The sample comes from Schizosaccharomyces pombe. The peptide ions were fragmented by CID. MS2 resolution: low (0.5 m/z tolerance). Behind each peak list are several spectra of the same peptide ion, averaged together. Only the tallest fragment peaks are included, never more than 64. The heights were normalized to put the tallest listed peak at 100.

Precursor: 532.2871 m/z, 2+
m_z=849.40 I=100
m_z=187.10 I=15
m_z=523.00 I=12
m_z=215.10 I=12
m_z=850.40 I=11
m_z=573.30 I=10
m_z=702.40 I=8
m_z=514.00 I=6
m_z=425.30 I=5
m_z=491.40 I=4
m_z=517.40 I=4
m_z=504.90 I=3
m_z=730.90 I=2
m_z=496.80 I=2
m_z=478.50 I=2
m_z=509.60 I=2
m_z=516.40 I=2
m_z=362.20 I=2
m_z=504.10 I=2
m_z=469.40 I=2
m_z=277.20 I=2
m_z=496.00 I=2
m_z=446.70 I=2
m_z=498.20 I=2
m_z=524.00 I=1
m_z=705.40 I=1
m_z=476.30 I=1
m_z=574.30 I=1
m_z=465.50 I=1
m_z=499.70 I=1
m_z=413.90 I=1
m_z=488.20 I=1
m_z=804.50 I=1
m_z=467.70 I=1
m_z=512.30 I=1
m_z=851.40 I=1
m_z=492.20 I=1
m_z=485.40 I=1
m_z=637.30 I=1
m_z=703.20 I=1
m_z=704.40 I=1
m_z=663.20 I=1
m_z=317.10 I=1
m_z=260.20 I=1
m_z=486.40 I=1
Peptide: TIFEPSELK
Confidence: near certain, 99%
Modified residues: none; Elemental formula: C49H78N10O16; Intensity explained: 75%; From protein: Transcription elongation factor spt6 (spt6, Q09915); Species: Schizosaccharomyces pombe; Residues whose order the peaks leave open: T1-I2, P5-K9
Assignments:
573.30: y5
702.40: y6
849.40: y7
425.30: y7++
215.10: b2
491.40: b4
187.10: a2
523.00: p-H2O++
492.20: b4 isotope
574.30: y5 isotope
850.40: y7 isotope